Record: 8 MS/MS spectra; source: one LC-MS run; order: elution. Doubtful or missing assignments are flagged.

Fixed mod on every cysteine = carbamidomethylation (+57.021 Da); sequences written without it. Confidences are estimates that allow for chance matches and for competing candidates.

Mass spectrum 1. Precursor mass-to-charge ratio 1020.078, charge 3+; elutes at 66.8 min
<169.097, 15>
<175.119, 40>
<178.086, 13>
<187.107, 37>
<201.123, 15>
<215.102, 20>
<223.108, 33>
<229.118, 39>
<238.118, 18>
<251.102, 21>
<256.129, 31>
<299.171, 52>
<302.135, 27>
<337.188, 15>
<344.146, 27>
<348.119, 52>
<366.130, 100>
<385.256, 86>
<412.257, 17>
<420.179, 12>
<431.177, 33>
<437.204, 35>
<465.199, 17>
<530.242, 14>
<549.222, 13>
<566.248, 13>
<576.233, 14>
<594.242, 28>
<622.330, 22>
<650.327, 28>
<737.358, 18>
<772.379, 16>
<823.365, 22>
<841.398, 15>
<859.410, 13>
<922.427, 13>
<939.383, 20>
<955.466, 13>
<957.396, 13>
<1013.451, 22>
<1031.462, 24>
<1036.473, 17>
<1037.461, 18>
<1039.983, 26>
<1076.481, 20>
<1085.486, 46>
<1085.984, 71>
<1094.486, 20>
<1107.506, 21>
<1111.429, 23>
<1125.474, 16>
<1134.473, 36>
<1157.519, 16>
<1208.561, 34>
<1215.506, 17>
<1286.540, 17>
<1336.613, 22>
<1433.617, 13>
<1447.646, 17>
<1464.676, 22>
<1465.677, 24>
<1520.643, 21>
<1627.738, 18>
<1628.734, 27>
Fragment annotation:
  175.12 y1 +R
  385.26 y3 +PL
  957.40 y8
  251.10 b2 +YS
  366.13 b3 +D
  465.20 b4 +V
  594.24 b5 +E
  772.38 y7-H3PO4
  859.41 y8-H3PO4
  939.38 y8-H2O
  1031.46 y10-H3PO4
  1111.43 y10-H2O
  1134.47 y22-H3PO4²⁺
  348.12 b3-H2O
  576.23 b5-H2O
  223.11 a2
  437.20 a4
  566.25 a5
  238.12 internal PAS-H2O
  256.13 internal PAS
  302.14 internal SDV
  344.15 internal DVE
  431.18 internal SDVE
Leading candidate: YSDVEVPASVTGHSFAS[Phospho]DGDSGTCS[Phospho]PLR, probability 70%; alternatively YSDVEVPASVTGHSFAS[Phospho]DGDSGT[Phospho]CSPLR, probability 10%; alternatively none of these, probability 20%
The fragments leave the site open.
Another precursor seems to contribute: AVQLYQQTANVFENEER (2+, m/z 1020.00): b3 299.17, b4 412.26, y6 823.37, y7 922.43, y8 1036.47, y9 1107.51, y10 1208.56, y11 1336.61, y12 1464.68, y13 1627.74

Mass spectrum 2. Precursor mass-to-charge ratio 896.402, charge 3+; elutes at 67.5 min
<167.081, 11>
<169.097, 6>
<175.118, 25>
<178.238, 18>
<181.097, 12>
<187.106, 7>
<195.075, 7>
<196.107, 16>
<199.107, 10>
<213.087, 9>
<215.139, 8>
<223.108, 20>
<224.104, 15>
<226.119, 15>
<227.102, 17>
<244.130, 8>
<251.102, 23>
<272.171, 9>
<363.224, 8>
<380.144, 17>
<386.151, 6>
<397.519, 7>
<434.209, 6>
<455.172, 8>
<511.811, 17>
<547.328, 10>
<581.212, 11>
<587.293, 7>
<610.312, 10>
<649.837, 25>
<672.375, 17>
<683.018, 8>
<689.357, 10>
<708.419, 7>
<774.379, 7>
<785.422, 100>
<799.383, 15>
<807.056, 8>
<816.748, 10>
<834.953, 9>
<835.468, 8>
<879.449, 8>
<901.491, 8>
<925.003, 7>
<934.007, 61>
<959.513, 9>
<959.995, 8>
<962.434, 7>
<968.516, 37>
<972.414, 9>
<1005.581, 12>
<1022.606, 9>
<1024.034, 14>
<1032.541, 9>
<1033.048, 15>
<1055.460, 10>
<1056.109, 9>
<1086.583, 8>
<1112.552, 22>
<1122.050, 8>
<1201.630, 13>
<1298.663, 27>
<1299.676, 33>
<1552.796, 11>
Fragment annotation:
  175.12 y1 +R
  363.22 y6²⁺
  1022.61 y9 +PSL
  511.81 y9²⁺
  547.33 y10²⁺ +A
  672.38 y12²⁺ +YS
  785.42 y14²⁺ +PE
  834.95 y15²⁺ +V
  934.01 y17²⁺ +PT
  807.06 y21³⁺
  708.42 y6-NH3
  1005.58 y9-NH3
  1552.80 y14-NH3
  925.00 y17-H2O²⁺
  968.52 y18-H3PO4²⁺
  1032.54 y19-H3PO4²⁺
  1112.55 y20-H3PO4²⁺
  380.14 internal EYS
  386.15 internal PCQ
  1033.05 y19-H3PO4²⁺ isotope
Leading candidate: TS[Phospho]PCQS[Phospho]PTVPEYSAPSLPIRPSR, probability 85%; alternatively T[Phospho]SPCQS[Phospho]PTVPEYSAPSLPIRPSR, probability 15%
The fragments leave the site open.
Formula: C109H177N31O42P2S; Calculated monoisotopic mass: 2686.1863 Da

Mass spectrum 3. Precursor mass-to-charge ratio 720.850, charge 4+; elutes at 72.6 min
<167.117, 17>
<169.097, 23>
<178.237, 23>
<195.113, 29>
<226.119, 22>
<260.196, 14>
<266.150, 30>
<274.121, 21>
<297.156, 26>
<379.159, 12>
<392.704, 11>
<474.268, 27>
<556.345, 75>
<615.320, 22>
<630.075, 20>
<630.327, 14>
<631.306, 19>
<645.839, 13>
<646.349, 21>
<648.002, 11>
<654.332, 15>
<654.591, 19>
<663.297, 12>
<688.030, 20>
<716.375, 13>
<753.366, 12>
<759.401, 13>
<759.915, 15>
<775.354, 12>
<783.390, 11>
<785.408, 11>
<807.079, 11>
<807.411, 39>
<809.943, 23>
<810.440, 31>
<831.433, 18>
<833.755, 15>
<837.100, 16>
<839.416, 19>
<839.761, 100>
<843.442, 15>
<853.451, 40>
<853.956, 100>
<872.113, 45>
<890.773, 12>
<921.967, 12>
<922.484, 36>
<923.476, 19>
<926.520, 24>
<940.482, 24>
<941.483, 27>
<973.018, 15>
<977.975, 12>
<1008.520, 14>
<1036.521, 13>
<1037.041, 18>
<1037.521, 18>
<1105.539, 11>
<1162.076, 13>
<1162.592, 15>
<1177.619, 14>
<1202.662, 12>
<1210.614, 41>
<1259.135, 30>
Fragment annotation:
  260.20 y2 +LK
  556.35 y5 +PAQ
  926.52 y8 +EQL
  1202.66 y10 +YL
  274.12 b2 +LC
Leading candidate: LCY[Phospho]NSNHENLKPQYLEQLPAQLK, probability 40%; alternatively LCYNSNHENLKPQY[Phospho]LEQLPAQLK, probability 10%; alternatively LCYNS[Phospho]NHENLKPQYLEQLPAQLK, probability 5%; alternatively none of these, probability 45%
The fragments leave the site open.

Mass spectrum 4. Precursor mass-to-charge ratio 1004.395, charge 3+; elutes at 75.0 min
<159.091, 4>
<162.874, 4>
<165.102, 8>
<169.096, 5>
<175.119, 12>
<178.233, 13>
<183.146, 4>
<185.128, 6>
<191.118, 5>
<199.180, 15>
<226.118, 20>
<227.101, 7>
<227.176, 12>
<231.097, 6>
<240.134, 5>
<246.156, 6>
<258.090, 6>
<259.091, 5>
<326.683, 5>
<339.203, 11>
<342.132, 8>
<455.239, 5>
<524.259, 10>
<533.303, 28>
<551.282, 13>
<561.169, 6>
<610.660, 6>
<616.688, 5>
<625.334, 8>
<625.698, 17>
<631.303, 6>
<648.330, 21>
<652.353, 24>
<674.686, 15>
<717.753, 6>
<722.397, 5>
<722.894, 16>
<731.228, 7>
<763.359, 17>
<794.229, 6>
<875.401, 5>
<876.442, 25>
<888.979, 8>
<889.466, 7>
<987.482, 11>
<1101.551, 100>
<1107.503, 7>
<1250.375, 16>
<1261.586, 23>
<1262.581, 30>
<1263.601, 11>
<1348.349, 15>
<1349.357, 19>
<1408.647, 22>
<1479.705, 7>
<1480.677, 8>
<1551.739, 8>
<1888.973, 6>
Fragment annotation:
  175.12 y1 +R
  246.16 y2 +A
  533.30 y5 +STV
  648.33 y6 +D
  763.36 y7 +D
  876.44 y8 +L
  1101.55 y10 +PQ
  551.28 y10²⁺
  1261.59 y11 +C
  631.30 y11²⁺
  1408.65 y12 +F
  1479.71 y13 +A
  794.23 b7
  1348.35 b11
  674.69 b11²⁺
  731.23 b12²⁺ +L
  987.48 y9-NH3
  561.17 b10-H3PO4²⁺
  1250.38 b11-H3PO4
  625.70 b11-H3PO4²⁺
  717.75 b13-H3PO4²⁺
  185.13 internal LA
  226.12 internal PQ
  231.10 internal EE-CO
  258.09 internal CP
  259.09 internal EE
  339.20 internal PQL
  1262.58 y11 isotope
  1349.36 b11 isotope
Leading candidate: ATDS[Phospho]HSDS[Phospho]EEELAAFCPQLDDSTVAR, probability 35%; alternatively ATDSHS[Phospho]DS[Phospho]EEELAAFCPQLDDSTVAR, probability 25%; alternatively AT[Phospho]DSHSDS[Phospho]EEELAAFCPQLDDSTVAR, probability 20%; alternatively ATDS[Phospho]HS[Phospho]DSEEELAAFCPQLDDSTVAR, probability 10%; alternatively none of these, probability 10%
The fragments leave the site open.

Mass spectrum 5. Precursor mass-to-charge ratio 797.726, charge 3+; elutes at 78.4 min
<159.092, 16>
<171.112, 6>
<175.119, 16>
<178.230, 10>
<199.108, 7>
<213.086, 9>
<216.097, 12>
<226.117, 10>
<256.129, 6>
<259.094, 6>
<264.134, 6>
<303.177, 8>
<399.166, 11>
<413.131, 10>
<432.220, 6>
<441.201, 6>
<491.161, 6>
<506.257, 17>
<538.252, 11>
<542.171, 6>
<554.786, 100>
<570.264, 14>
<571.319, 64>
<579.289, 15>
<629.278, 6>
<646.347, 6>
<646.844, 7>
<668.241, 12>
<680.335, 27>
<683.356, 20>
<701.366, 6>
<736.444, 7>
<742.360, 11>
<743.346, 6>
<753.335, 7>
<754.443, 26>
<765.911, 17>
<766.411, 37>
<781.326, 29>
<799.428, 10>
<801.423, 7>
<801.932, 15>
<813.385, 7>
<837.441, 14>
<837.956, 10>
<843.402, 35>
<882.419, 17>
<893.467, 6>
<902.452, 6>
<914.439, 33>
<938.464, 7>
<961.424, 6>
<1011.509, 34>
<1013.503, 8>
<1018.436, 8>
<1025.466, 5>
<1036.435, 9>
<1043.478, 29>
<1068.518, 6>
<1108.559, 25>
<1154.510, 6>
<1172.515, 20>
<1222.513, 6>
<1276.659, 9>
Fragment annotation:
  175.12 y1 +R
  571.32 y5
  799.43 y7 +LD
  1011.51 y9 +PD
  506.26 y9²⁺
  1108.56 y10 +P
  554.79 y10²⁺
  1276.66 y12 +PA
  216.10 b2 +SQ
  441.20 internal PDLD
  538.25 internal PPDLD
Leading candidate: SQPPSPGLIAS[Phospho]PAPPDLDPEAVR, probability 60%; alternatively SQPPS[Phospho]PGLIASPAPPDLDPEAVR, probability 25%
The fragments leave the site open.

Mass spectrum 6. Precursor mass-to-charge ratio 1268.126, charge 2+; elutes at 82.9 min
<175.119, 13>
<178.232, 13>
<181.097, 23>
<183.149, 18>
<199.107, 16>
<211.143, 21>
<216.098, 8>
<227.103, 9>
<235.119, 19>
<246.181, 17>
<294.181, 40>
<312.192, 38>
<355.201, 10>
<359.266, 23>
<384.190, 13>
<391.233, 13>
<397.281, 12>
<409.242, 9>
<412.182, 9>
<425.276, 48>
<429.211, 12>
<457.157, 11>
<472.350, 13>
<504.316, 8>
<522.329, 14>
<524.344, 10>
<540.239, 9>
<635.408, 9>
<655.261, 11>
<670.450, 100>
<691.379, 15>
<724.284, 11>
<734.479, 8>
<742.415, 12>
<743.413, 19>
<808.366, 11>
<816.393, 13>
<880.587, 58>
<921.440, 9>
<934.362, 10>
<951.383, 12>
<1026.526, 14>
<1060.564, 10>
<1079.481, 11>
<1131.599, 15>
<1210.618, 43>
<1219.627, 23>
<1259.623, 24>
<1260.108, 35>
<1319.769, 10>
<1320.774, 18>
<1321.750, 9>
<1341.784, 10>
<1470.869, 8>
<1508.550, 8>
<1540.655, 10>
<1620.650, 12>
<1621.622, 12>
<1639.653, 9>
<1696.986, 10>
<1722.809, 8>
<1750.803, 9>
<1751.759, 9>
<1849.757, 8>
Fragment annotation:
  246.18 y2 +VK
  359.27 y3 +I
  472.35 y4 +I
  670.45 y6 +PT
  880.59 y8 +PI
  1341.78 y12
  216.10 b2 +QS
  429.21 b4 +NV
  412.18 b4-NH3
  540.24 b5-H2O
  1259.62 p-NH3²⁺
  294.18 internal IPT-H2O
  312.19 internal IPT
  355.20 internal PEK
  409.24 internal PIPT
  425.28 internal IPTI
  522.33 internal PIPTI
  524.34 internal PTIIV
Leading candidate: QSNVEDS[Phospho]PEKTCSIPIPTIIVK, probability 60%; alternatively QSNVEDSPEKTCS[Phospho]IPIPTIIVK, probability 20%; alternatively QSNVEDSPEKT[Phospho]CSIPIPTIIVK, probability 10%
The fragments leave the site open.

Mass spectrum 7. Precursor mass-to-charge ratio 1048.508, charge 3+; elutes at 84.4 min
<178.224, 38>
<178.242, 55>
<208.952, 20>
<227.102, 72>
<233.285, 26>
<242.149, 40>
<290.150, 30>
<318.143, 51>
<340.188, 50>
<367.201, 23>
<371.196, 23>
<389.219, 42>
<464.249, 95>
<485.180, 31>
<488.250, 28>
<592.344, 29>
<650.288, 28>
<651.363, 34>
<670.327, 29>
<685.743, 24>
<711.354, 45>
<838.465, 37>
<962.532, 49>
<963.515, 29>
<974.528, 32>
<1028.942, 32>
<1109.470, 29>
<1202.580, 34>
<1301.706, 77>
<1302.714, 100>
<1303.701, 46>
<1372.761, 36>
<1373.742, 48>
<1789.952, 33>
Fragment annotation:
  367.20 y3 +YGK
  464.25 y4 +P
  592.34 y5 +K
  962.53 y8 +LEQ
  1301.71 y11 +PEL
  651.36 y11²⁺
  1372.76 y12 +A
  242.15 b2 +IQ
  711.35 b7-NH3
  318.14 internal PGY
  340.19 internal PEL
  389.22 internal KPY
  488.25 internal PGYVA
  1302.71 y11 isotope
Leading candidate: IQAGNMLGTACGT[Phospho]PGYVAPELLEQKPYGK, probability 70%; alternatively IQAGNMLGT[Phospho]ACGTPGYVAPELLEQKPYGK, probability 15%; alternatively none of these, probability 15%
The fragments leave the site open.

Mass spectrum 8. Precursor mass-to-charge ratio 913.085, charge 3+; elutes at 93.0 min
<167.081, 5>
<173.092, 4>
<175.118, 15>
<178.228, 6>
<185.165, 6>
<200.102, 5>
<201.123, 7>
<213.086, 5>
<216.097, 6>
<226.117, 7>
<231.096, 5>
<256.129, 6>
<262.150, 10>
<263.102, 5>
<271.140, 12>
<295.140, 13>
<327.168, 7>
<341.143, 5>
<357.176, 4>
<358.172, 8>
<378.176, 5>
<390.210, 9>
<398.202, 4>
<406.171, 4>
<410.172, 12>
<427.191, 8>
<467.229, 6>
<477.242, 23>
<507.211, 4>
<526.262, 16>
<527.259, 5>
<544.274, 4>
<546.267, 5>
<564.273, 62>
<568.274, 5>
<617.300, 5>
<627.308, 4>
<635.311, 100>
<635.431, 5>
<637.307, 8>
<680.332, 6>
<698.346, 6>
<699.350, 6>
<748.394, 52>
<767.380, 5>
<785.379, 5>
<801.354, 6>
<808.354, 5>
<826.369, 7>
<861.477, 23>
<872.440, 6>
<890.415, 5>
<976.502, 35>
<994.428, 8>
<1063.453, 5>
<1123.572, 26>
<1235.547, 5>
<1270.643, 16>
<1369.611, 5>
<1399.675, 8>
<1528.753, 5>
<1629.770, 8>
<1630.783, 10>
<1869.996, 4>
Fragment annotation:
  175.12 y1 +R
  262.15 y2 +S
  390.21 y3 +Q
  477.24 y4 +S
  564.27 y5 +S
  635.31 y6 +A
  748.39 y7 +I
  861.48 y8 +L
  976.50 y9 +D
  1123.57 y10 +F
  1270.64 y11 +F
  1399.68 y12 +E
  1629.77 y14 +TE
  271.14 b3 +AAQ
  358.17 b4 +S
  544.27 b6 +SV
  546.27 y5-H2O
  617.30 y6-H2O
  341.14 b4-NH3
  427.19 b5-H2O
  526.26 b6-H2O
  627.31 b7-H2O
  698.35 b8-H2O
  785.38 b9-H3PO4
  1369.61 b14-H3PO4
  173.09 internal TA
  200.10 internal AQ
  201.12 internal VT
  213.09 internal TE-H2O
  216.10 internal QS
  226.12 internal PQ
  231.10 internal TE
  263.10 internal FD
  327.17 internal PQT
  410.17 internal FFD
  507.21 internal TEEF
  1630.78 y14 isotope
Leading candidate: AAQSSVTAS[Phospho]PQTEEFFDLIASSQSR, probability 90%; alternatively AAQSSVT[Phospho]ASPQTEEFFDLIASSQSR, probability 5%
The fragments leave the site open.
Formula: C113H178N31O46P; Calculated monoisotopic mass: 2736.2280 Da

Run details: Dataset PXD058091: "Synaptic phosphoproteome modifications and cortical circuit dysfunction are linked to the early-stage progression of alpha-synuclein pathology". The sample derives from Mus musculus. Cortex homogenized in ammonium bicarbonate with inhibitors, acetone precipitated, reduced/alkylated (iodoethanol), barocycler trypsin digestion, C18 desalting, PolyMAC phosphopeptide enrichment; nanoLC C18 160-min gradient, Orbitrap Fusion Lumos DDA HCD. Sample details: strain: C57; material: sensorimotor cortex homogenate; treatment: alpha-synuclein preformed fibrils; time: 3 months post-injection; extract: phosphopeptide enrichment (PolyMAC). Cleaved with trypsin. Run on Orbitrap Fusion Lumos, fragmented with HCD.